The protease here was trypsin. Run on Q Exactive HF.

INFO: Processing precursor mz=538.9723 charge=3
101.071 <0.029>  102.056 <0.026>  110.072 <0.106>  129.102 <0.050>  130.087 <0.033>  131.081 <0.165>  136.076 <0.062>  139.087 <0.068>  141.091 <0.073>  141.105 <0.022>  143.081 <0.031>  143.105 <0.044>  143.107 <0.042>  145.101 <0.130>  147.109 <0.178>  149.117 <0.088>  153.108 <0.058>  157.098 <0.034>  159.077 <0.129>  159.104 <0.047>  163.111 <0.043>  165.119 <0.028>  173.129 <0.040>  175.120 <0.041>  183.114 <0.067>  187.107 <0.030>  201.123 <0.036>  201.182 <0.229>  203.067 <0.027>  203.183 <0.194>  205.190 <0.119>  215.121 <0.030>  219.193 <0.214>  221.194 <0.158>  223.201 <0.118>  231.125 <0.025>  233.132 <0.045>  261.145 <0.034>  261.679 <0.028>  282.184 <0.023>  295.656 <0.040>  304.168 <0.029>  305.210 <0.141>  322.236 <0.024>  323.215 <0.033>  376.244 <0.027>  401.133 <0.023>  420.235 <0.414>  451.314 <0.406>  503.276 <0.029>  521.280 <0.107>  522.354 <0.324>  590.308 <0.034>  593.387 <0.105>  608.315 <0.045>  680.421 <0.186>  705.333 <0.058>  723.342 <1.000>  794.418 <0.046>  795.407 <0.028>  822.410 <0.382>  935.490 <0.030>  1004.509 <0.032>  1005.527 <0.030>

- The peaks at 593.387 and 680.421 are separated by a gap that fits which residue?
  Observed difference: 87.034. Matching residue: serine (S). Residue mass: 87.032.

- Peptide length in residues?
  A total of 10 residues.

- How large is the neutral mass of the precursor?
  M = (m/z − 1.00728) × 3 = 1613.895 Da.

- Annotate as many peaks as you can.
  451.314: y1 +K[iTRAQ8plex] | 522.354: y2 +A | 261.679: y2++ | 593.387: y3 +A | 680.421: y4 +S | 420.235: b1 +[iTRAQ8plex]-N[Deamidated] | 521.280: b2 +T | 608.315: b3 +S | 723.342: b4 +D | 822.410: b5 +V | 935.490: b6 +I | 503.276: b2-H2O | 590.308: b3-H2O | 705.333: b4-H2O | 1004.509: b7-H2O | 794.418: a5 | 131.081: int(SA-CO) | 143.081: int(AA) | 159.077: int(SA) | 173.129: int(IS-CO) | 201.123: int(IS) | 305.210: intact tag

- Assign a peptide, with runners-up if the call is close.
  [iTRAQ8plex]-N[Deamidated]TSDVISAAK[iTRAQ8plex]
Confidence: very strong, 99%

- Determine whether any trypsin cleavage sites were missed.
  Count: 0.

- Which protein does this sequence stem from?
  Catenin alpha-1 (CTNNA1, A0A452DRV7), residues 850 to 859; it is shared, with other genes numbering 6.

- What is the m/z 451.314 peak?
  For m/z 451.314, the assignment is y1: the last residue (K), charge 1+.